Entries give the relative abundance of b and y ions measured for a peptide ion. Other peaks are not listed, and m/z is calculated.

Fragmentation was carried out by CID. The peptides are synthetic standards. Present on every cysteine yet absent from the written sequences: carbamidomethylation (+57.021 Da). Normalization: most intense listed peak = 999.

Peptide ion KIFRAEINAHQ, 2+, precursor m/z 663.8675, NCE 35
<peaks>
242.186 35 [b2]
284.135 17 [y2]
355.172 51 [y3]
356.175 92 [y6++]
373.221 121 [b6++]
389.255 22 [b3]
469.215 74 [y4]
486.785 252 [b8++]
522.303 44 [b9++]
543.278 988 [y9++]
545.356 73 [b4]
582.299 202 [y5]
590.833 999 [b10++]
599.820 647 [y10++]
616.393 90 [b5]
711.342 38 [y6]
745.436 67 [b6]
782.379 46 [y7]
858.520 60 [b7]
938.480 100 [y8]
972.562 126 [b8]
1043.600 19 [b9]
1085.549 148 [y9]
1180.659 325 [b10]
1198.633 374 [y10]
</peaks>

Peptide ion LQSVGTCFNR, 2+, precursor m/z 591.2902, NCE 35
<peaks>
175.119 6 [y1]
242.150 11 [b2]
289.162 34 [y2]
329.182 4 [b3]
349.158 2 [y5++]
377.669 12 [y6++]
427.203 11 [y7++]
428.250 3 [b4]
436.230 76 [y3]
470.719 196 [y8++]
485.272 1 [b5]
596.261 93 [y4]
697.309 174 [y5]
746.350 1 [b7]
754.330 999 [y6]
853.398 198 [y7]
893.419 1 [b8]
940.431 767 [y8]
1007.461 2 [b9]
</peaks>

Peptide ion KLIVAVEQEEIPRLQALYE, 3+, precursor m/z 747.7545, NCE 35
<peaks>
242.186 1 [b2]
263.192 1 [b5++]
311.124 121 [y2]
355.270 2 [b3]
424.208 10 [y3]
441.276 1 [b8++]
454.339 5 [b4]
495.245 52 [y4]
495.274 52 [y8++]
505.798 1 [b9++]
525.376 4 [b5]
551.816 8 [y9++]
570.319 24 [b10++]
616.338 1 [y10++]
623.304 10 [y5]
624.444 12 [b6]
626.861 54 [b11++]
680.859 5 [y11++]
736.388 10 [y6]
753.438 2 [b13++]
753.487 2 [b7]
809.410 2 [y13++]
809.980 39 [b14++]
874.009 118 [b15++]
881.545 3 [b8]
892.489 2 [y7]
894.462 4 [y15++]
909.528 141 [b16++]
943.997 3 [y16++]
966.070 999 [b17++]
989.541 71 [y8]
1000.539 10 [y17++]
1010.588 2 [b9]
1047.602 297 [b18++]
1057.081 23 [y18++]
1102.625 4 [y9]
1139.631 11 [b10]
1231.668 2 [y10]
1252.715 16 [b11]
1349.767 1 [b12]
1360.711 1 [y11]
1505.869 1 [b13]
</peaks>

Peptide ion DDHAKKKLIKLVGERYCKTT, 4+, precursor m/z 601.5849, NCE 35
<peaks>
189.756 3 [b5+++]
220.082 5 [b4++]
221.113 99 [y2]
231.061 51 [b2]
255.123 10 [y4++]
284.130 8 [b5++]
319.820 3 [y7+++]
348.177 23 [b6++]
349.208 24 [y3]
368.120 180 [b3]
371.850 14 [y9+++]
393.240 58 [b10+++]
409.545 19 [y10+++]
412.225 191 [b7++]
414.705 147 [y6++]
439.157 169 [b4]
452.243 105 [y11+++]
463.957 32 [b12+++]
468.767 222 [b8++]
479.227 130 [y7++]
507.737 255 [y8++]
509.239 50 [y4]
525.309 533 [b9++]
525.979 98 [b14+++]
527.632 474 [y13+++]
557.271 703 [y9++]
570.331 722 [y14+++]
578.012 292 [b15+++]
589.356 868 [b10++]
613.029 152 [y15+++]
613.814 509 [y10++]
632.367 52 [b16+++]
645.898 267 [b11++]
655.727 278 [y16+++]
672.302 45 [y5]
677.861 987 [y11++]
679.406 531 [y17+++]
685.710 370 [b17+++]
695.347 418 [b6]
695.432 418 [b12++]
728.409 999 [b18+++]
734.403 511 [y12++]
763.435 81 [y19+++]
788.464 110 [b14++]
790.945 503 [y13++]
823.442 105 [b7]
828.403 35 [y6]
854.993 150 [y14++]
919.040 64 [y15++]
936.526 43 [b8]
948.047 23 [b16++]
957.446 28 [y7]
983.088 38 [y16++]
1014.467 78 [y8]
1018.606 7 [y17++]
1028.062 74 [b17++]
1049.610 47 [b9]
1087.135 6 [y18++]
1113.536 35 [y9]
1142.633 3 [b19++]
1144.649 4 [y19++]
1177.705 4 [b10]
1226.620 30 [y10]
</peaks>

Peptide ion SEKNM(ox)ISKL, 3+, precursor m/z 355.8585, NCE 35
<peaks>
132.102 12 [y1]
173.092 1 [b3++]
174.118 1 [y3++]
217.082 138 [b2]
230.660 11 [y4++]
260.197 13 [y2]
303.631 163 [b5++]
304.178 163 [y5++]
345.177 14 [b3]
347.229 416 [y3]
360.173 3 [b6++]
361.199 5 [y6++]
403.689 3 [b7++]
425.247 999 [y7++]
459.220 41 [b4]
460.313 143 [y4]
467.737 20 [b8++]
489.768 120 [y8++]
606.255 73 [b5]
607.348 18 [y5]
719.339 6 [b6]
721.391 12 [y6]
806.371 2 [b7]
</peaks>

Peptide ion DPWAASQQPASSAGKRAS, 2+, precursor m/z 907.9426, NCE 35
<peaks>
333.188 8 [y3]
399.166 16 [b3]
461.283 3 [y4]
466.251 2 [y10++]
470.203 22 [b4]
518.305 19 [y5]
530.281 1 [y11++]
541.241 34 [b5]
589.342 12 [y6]
594.310 1 [y12++]
628.273 13 [b6]
637.826 6 [y13++]
673.345 16 [y14++]
676.374 22 [y7]
708.863 42 [y15++]
741.852 2 [b15++]
756.331 19 [b7]
763.406 28 [y8]
801.903 81 [y16++]
819.903 16 [b16++]
834.443 11 [y9]
850.429 999 [y17++]
855.421 21 [b17++]
884.390 50 [b8]
931.496 208 [y10]
981.442 2 [b9]
1052.480 6 [b10]
1059.554 60 [y11]
1139.512 6 [b11]
1187.613 30 [y12]
1226.544 3 [b12]
1274.645 64 [y13]
1297.581 5 [b13]
1345.682 45 [y14]
1354.602 2 [b14]
1416.719 29 [y15]
1482.697 3 [b15]
1602.798 2 [y16]
</peaks>